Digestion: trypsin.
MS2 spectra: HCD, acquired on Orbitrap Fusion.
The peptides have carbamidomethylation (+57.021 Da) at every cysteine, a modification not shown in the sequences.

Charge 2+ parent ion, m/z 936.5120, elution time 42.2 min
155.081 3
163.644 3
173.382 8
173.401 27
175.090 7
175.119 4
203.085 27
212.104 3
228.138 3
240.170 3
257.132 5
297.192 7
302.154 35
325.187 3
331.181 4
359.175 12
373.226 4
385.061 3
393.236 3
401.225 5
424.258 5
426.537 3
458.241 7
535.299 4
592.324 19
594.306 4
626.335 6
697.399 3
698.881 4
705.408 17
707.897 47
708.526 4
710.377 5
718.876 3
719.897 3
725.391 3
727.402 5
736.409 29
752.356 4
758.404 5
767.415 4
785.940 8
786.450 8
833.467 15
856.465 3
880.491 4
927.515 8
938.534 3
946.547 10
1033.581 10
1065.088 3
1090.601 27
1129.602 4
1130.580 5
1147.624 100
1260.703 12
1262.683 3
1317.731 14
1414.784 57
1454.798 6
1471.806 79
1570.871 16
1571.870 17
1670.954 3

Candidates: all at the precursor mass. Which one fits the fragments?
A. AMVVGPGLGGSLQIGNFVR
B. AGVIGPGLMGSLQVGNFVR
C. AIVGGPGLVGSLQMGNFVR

A

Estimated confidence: very high, 99%
Labelled peaks: 155.081: int. GP, 175.090: a2, 175.119: y1, 203.085: b2, 212.104: int. GPG, 302.154: b3, 325.187: int. GPGL, 373.226: a4, 401.225: b4, 458.241: b5, 535.299: y4, 592.324: y5, 594.306: b7-H2O, 705.408: y6, 707.897: y14++, 727.402: y15-H2O++, 736.409: y15++, 785.940: y16++, 833.467: y7, 927.515: p-H2O++, 946.547: y8, 1033.581: y9, 1090.601: y10, 1129.602: y11-H2O, 1147.624: y11, 1260.703: y12, 1262.683: b14-H2O, 1317.731: y13, 1414.784: y14, 1471.806: y15, 1570.871: y16, 1571.870: y16 iso1